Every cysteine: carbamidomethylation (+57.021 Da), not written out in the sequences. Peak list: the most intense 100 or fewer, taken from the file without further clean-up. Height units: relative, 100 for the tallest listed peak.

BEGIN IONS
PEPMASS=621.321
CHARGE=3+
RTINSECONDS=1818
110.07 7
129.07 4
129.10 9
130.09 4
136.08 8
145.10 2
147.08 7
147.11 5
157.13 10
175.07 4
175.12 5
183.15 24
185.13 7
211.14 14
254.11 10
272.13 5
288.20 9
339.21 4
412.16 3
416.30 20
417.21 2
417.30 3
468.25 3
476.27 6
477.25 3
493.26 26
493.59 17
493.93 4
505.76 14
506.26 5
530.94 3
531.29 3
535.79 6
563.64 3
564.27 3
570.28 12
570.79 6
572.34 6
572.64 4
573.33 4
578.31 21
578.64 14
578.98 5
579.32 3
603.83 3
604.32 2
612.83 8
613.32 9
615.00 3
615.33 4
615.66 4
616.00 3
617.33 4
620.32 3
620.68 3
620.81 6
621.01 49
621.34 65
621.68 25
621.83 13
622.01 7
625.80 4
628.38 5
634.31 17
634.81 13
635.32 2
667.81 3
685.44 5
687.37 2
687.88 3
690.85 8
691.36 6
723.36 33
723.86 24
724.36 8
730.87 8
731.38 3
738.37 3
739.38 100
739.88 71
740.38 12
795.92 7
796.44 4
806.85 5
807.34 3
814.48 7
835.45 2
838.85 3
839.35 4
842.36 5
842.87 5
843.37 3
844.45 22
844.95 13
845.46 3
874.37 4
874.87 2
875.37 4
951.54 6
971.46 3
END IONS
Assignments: 739.38 [y15 2+]; 739.88 [y15 2+ isotope]; 844.45 [y17 2+]; 634.31 [y13 2+]; 505.76 [y11 2+]; 844.95 [y17 2+ isotope]; 634.81 [y13 2+ isotope]; 740.38 [y15 2+ 2nd isotope]; 570.28 [y12 2+]; 254.11 [b3-H2O]; 730.87 [y15-NH3 2+]; 690.85 [y14 2+]; 795.92 [y16 2+]; 147.08 [a2]; 691.36 [y14 2+ isotope]; 570.79 [y12 2+ isotope]; 506.26 [y11 2+ isotope]; 272.13 [b3]; 175.12 [y1]; 175.07 [b2]; 573.33 [y6]; 625.80 [y13-NH3 2+]; 477.25 [y10 2+]; 468.25 [y10-H2O 2+]; 835.45 [y17-H2O 2+]
Peptide: SSPLPLQEGPGPEGGRGAR (prob. 99%)
Modified residues: none | Formula: C78H128N26O27 | Monoisotopic mass: 1860.9442 Da | Protein: Coronin-7 (Coro7, Q9D2V7) | Residues: 665-683 | Measured neutral mass: 1860.941 Da | Order not shown by the fragments: P10-E13, G14-A18

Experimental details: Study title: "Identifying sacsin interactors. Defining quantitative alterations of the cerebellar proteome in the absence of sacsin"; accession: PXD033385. Organisms in this study: Homo sapiens and Mus musculus. Mouse cerebellum lysed in 8 M urea, in-solution trypsin digestion, label-free nLC-ESI-MS/MS on Orbitrap Exploris 480; sacsin immunoprecipitation eluates from differentiated SH-SY5Y cells analysed on Q Exactive HF. The sample: strain: C57BL/6; material: cerebellum; genotype: wild type; extract: whole tissue lysate (8 M urea); method: Orbitrap Exploris 480. The proteins underwent trypsin digestion. Peptides were fragmented with HCD.